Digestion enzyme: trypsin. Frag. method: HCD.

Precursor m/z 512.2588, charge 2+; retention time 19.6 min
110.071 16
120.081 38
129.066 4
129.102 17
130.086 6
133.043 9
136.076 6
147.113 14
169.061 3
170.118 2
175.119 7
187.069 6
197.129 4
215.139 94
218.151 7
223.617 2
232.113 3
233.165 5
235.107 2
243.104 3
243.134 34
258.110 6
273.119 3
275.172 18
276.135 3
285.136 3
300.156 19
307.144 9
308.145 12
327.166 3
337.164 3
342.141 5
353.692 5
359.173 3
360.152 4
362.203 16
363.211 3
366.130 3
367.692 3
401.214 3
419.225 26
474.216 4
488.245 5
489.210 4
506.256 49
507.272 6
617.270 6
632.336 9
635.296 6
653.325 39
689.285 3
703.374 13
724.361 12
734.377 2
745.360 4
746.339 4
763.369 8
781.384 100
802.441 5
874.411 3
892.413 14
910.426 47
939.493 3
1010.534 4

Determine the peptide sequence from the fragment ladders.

The uncharged mass of the precursor at m/z 512.2588 (2+) is 1022.503 Da.

y series from the C-terminal end, starting value H2O + H+ (19.018):
y1 147.113: +128.095 = K
y2 218.151: +71.038 = A
y3 275.172: +57.021 = G
y4 362.203: +87.031 = S
y5 419.225: +57.022 = G
y6 506.256: +87.031 = S
y7 653.325: +147.069 = F
y8 724.361: +71.036 = A
y9 781.384: +57.023 = G
y10 910.426: +129.042 = E
MH+ exceeds the last y ion by 113.08, corresponding to L/I

With a proton (1.007) as the starting point, the b ladder from the N-terminus reads:
b2 243.134: +242.127 = maybe E + L/I, or K + N; order not shown
b3 300.156: +57.022 = G

The match is the peptide IEGAFSGSGAK. Its calculated mass is 1022.503 Da. The mass differences alone cannot distinguish L from I.

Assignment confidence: high
Interpreted peaks:
- y1, 147.113
- y2, 218.151
- y3, 275.172
- y4, 362.203
- y5, 419.225
- y6, 506.256
- y7, 653.325
- y7^2+, 327.166
- y8, 724.361
- y9, 781.384
- y10, 910.426
- b2, 243.134
- b3, 300.156
- y1-18, 129.102
- y1-17, 130.086
- y5-18, 401.214
- y6-18, 488.245
- y9-18, 763.369
- y10-18, 892.413
- a2, 215.139
- internal-GA, 129.066
- internal-EG-18, 169.061
- internal-EG, 187.069
- internal-FS, 235.107
- internal-EGA, 258.110
- internal-GSGA, 273.119
- internal-GAF, 276.135
- F immonium, 120.081